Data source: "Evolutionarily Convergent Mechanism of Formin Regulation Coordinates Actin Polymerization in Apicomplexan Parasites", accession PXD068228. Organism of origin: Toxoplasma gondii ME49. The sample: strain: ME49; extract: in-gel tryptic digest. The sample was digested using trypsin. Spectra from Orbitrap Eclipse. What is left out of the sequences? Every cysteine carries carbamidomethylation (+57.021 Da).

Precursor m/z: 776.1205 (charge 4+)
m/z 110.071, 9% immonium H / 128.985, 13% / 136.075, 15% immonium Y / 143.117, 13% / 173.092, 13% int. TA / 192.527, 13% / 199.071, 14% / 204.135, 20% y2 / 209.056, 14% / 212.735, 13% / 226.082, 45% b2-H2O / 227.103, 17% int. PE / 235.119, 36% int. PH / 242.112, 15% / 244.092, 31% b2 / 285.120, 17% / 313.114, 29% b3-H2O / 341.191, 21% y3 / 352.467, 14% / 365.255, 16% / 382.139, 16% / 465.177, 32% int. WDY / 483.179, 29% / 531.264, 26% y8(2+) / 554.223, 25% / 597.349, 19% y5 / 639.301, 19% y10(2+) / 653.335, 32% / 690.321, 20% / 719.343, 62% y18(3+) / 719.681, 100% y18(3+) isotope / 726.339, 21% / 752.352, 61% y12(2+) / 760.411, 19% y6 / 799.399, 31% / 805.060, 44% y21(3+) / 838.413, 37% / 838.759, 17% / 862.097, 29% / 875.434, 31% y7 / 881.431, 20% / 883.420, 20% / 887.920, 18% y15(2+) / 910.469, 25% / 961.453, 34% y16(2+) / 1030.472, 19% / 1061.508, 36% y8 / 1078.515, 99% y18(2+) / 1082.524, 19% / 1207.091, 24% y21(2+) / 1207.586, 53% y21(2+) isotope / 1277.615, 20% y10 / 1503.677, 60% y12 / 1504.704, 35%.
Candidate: ENSSTAVGSIPHFSALPESEWDYKQHGK
Estimated confidence: high, 90%
Explained intensity: 65%
Protein match: Alpha-carbonic anhydrase domain-containing protein (TGME49_297070, S8FBC4)
Precursor neutral mass: 3100.453 Da
Order not fixed by the main ion series: E1-N2, S3-V7, G8-I10, P11-H12, S14-L16, P17-E18, S19-E20, K24-Q25, G27-K28